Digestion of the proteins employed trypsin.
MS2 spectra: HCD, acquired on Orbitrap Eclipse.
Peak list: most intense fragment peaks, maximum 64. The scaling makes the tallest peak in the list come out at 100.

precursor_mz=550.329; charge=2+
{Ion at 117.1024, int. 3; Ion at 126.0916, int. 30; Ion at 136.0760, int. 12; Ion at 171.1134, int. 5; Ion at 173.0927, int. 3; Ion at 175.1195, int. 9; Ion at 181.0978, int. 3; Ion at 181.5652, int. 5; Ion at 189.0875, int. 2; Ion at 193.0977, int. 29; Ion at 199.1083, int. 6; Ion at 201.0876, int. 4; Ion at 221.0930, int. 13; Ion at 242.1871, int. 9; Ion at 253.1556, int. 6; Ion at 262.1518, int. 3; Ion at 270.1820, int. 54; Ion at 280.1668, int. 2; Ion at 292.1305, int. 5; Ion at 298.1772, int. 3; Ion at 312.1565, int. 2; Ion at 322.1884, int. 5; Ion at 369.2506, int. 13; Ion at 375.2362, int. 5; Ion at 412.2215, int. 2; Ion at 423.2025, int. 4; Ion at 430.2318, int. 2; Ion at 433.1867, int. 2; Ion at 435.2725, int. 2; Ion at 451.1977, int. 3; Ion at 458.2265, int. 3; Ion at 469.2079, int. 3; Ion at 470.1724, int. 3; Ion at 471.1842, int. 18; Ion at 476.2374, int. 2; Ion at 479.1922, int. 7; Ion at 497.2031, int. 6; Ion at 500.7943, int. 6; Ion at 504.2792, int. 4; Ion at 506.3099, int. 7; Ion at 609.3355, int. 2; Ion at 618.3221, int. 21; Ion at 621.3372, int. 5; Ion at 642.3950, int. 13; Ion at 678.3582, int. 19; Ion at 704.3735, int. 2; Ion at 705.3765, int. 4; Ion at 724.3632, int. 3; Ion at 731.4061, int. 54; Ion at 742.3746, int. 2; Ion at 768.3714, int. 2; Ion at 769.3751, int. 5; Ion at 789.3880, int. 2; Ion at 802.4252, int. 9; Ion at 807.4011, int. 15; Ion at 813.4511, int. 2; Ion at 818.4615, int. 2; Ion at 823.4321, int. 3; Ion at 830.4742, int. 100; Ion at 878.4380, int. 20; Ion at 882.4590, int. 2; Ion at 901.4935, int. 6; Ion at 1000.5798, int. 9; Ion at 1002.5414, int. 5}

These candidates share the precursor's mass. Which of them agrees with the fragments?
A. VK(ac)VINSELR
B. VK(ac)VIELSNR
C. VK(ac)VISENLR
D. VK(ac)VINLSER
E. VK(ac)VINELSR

Option E.

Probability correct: 99%
Ions assigned:
- imm(K(ac)-NH3), 126.0916
- y1, 175.1195
- a2, 242.1871
- b2-NH3, 253.1556
- y2, 262.1518
- b2, 270.1820
- b3, 369.2506
- y3, 375.2362
- y8++, 500.7943
- y4, 504.2792
- y5, 618.3221
- y6, 731.4061
- y7-NH3, 813.4511
- y7, 830.4742
- y8, 1000.5798